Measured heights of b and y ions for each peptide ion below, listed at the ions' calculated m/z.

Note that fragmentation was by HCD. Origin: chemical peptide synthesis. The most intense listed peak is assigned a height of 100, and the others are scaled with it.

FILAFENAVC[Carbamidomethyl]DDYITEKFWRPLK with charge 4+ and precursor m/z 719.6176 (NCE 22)
147.1128 1 y1+
261.1598 42 b2+
357.2496 1 y3+
374.2438 11 b3+
445.2809 7 b4+
532.6242 1 y12+++
592.3494 4 b5+
624.3101 13 y14+++
657.3329 13 y15+++
681.0119 3 y16+++
721.3920 2 b6+
740.9192 2 y11++
762.0404 5 y18+++
798.4327 4 y12++
811.0632 22 y19+++
834.7422 22 y20+++
855.9461 14 y13++
872.4370 70 y21+++
872.7579 100 b21+++
906.4720 20 b8+
910.4526 3 b22+++
935.9614 70 y14++
985.4957 23 y15++
1005.5404 3 b9+
1021.0142 5 y16++
1078.0356 6 y17++
1142.5570 3 y18++
1216.0912 1 y19++

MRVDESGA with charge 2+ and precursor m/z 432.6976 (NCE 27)
147.0764 100 y2+
234.1084 15 y3+
251.6257 2 b4++
288.1489 11 b2+
316.1471 4 b5++
359.6631 4 b6++
363.1510 1 y4+
387.2173 4 b3+
388.1738 3 b7++
478.1780 1 y5+
502.2442 52 b4+
577.2464 1 y6+
631.2868 71 b5+
718.3188 81 b6+
733.3475 4 y7+
775.3403 89 b7+

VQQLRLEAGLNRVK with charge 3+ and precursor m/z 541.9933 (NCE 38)
147.1128 6 y1+
228.1343 16 b2+
246.1812 2 y2+
258.6663 1 y4++
313.1927 2 b5++
315.2083 1 y5++
343.7190 3 y6++
356.1928 2 b3+
369.7347 1 b6++
379.2376 3 y7++
402.2823 2 y3+
434.2560 1 b7++
469.2769 1 b4+
500.3009 1 y9++
516.3253 10 y4+
578.3515 7 y10++
625.3780 2 b5+
629.4093 5 y5+
634.8935 40 y11++
686.4308 14 y6+
698.9228 100 y12++
738.4621 1 b6+
757.4679 16 y7+
762.9521 51 y13++
867.5047 3 b7+
886.5105 4 y8+
938.5418 1 b8+
995.5632 2 b9+
999.5945 5 y9+

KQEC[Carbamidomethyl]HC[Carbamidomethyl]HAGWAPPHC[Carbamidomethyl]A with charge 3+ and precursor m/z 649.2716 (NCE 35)
250.0856 54 y2+
257.1608 5 b2+
291.1287 2 y5++
386.2034 3 b3+
387.1445 29 y3+
484.1973 22 y4+
490.6949 17 b7++
526.2134 15 b8++
552.2456 4 y10++
554.7242 18 b9++
581.2501 100 y5+
632.2609 4 y11++
647.7639 14 b10++
652.2872 14 y6+
683.2824 81 b11++
683.2930 81 b5+
731.8088 16 b12++
780.3351 7 b13++
838.3665 2 y7+
843.3236 8 b6+
845.3270 4 y14++
848.8646 6 b14++
895.3879 7 y8+
909.3563 2 y15++
966.4250 5 y9+
980.3825 5 b7+
1365.5575 3 b11+

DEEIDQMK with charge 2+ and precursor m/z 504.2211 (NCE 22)
147.1128 9 y1+
245.0768 75 b2+
278.1533 5 y2+
374.1194 32 b3+
382.1864 4 y6++
487.2035 8 b4+
521.2388 38 y4+
634.3229 52 y5+
763.3655 100 y6+

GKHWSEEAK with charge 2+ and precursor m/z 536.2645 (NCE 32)
147.1128 100 y1+
186.1237 17 b2+
218.1499 27 y2+
323.1826 6 b3+
347.1925 3 y3+
363.1719 2 b6++
443.7063 63 y7++
476.2351 3 y4+
507.7538 2 y8++
509.2619 6 b4+
563.2672 21 y5+
596.2939 3 b5+
725.3365 13 b6+
749.3464 38 y6+
854.3792 8 b7+
886.4053 22 y7+

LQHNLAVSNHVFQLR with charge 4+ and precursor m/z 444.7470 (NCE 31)
175.1190 12 y1+
242.1499 2 b2+
247.1295 6 b4++
267.1573 1 y6+++
282.1686 1 y4++
288.2030 7 y2+
303.6715 6 b5++
339.1901 1 b6++
379.2088 14 b3+
400.2323 31 y6++
405.2194 2 b11+++
416.2616 12 y3+
432.2403 1 b8++
457.2538 11 y7++
493.2518 29 b4+
500.7698 39 y8++
512.2794 4 y13+++
550.3040 39 y9++
557.7913 1 b10++
563.3300 100 y4+
585.8226 21 y10++
606.3358 15 b5+
642.3646 4 y11++
662.3984 58 y5+
677.3729 10 b6+
699.3860 4 y12++
776.4413 1 b7+
799.4573 18 y6+
913.5002 6 y7+
977.5163 1 b9+
1000.5323 13 y8+
1099.6007 2 y9+
1170.6378 2 y10+

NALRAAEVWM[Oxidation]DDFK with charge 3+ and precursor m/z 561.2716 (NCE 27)
147.1128 29 y1+
186.0873 19 b2+
228.1399 3 b4++
294.1812 37 y2+
299.1714 5 b3+
299.1770 5 b6++
363.6983 14 b7++
409.2082 8 y3+
413.2325 4 b8++
429.1786 35 y6++
455.2725 18 b4+
478.7128 14 y7++
506.2722 5 b9++
524.2351 28 y4+
526.3096 4 b5+
579.7899 4 b10++
597.3467 15 b6+
671.2705 65 y5+
692.3217 19 y11++
694.8168 5 b12++
726.3893 100 b7+
748.8638 64 y12++
784.3823 25 y13++
825.4577 59 b8+
857.3498 73 y6+
956.4182 12 y7+
1011.5370 4 b9+

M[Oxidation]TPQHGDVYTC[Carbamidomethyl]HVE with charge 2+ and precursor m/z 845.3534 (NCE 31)
247.1288 7 y2+
249.0903 18 b2+
384.1878 26 y3+
474.2017 5 b4+
544.2184 15 y4+
573.7479 4 b10++
608.7562 17 y10++
611.2606 11 b5+
645.2661 15 y5+
668.2820 8 b6+
721.3119 100 y12++
722.2927 50 b12++
771.8268 34 b13++
771.8357 34 y13++
783.3090 8 b7+
808.3294 11 y6+
882.3774 11 b8+
907.3978 8 y7+
1022.4247 7 y8+
1045.4408 14 b9+
1079.4463 27 y9+
1146.4884 8 b10+
1216.5051 23 y10+
1306.5190 28 b11+
1441.6165 14 y12+